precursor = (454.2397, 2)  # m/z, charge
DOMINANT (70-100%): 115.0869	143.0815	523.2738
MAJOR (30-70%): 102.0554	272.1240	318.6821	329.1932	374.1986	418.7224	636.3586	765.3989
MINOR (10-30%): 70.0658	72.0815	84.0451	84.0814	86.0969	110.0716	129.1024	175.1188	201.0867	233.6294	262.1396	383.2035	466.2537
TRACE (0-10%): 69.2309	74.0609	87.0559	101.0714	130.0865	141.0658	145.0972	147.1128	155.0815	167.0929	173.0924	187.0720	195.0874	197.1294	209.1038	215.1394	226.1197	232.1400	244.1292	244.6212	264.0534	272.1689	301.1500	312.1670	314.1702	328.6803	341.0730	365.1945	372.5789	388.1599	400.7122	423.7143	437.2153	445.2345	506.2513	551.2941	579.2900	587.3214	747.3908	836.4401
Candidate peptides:
1) AAELGHGPR [0.99]
Modifications: none | Calculated mass: 906.4672 Da | Error: -2.5 ppm | Bonds covered: 8 of 8 | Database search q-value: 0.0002
Explained peaks: 523.2738 is y5; 143.0815 is b2; 115.0869 is a2; 636.3586 is y6; 272.1240 is b3; 418.7224 is y8 2+; 374.1986 is y7-H2O 2+; 329.1932 is y3; 765.3989 is y7; 318.6821 is y6 2+; 102.0554 is Imm-E; 383.2035 is y7 2+; 466.2537 is y4; 110.0716 is Imm-H; 233.6294 is y4 2+; 86.0969 is Imm-L/I; 262.1396 is y5 2+; 70.0658 is Imm-P; 175.1188 is y1; 201.0867 is int(AE); 84.0451 is Imm-E-H2O; 445.2345 is precursor-H2O 2+; 272.1689 is y2; 173.0924 is int(AE-CO); 579.2900 is b6; 365.1945 is int(LGHG); 167.0929 is int(GH-CO); 244.1292 is a3; 747.3908 is y7-H2O; 551.2941 is a6; 312.1670 is y3-NH3; 195.0874 is int(GH); 155.0815 is int(GP); 836.4401 is y8; 437.2153 is int(ELGH); 314.1702 is int(AEL); 506.2513 is y5-NH3

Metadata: The sample was obtained from Methylocystis hydrogenophila. Recorded for this sample: strain: SC2; material: cells. Protease: trypsin. The instrument was Q Exactive.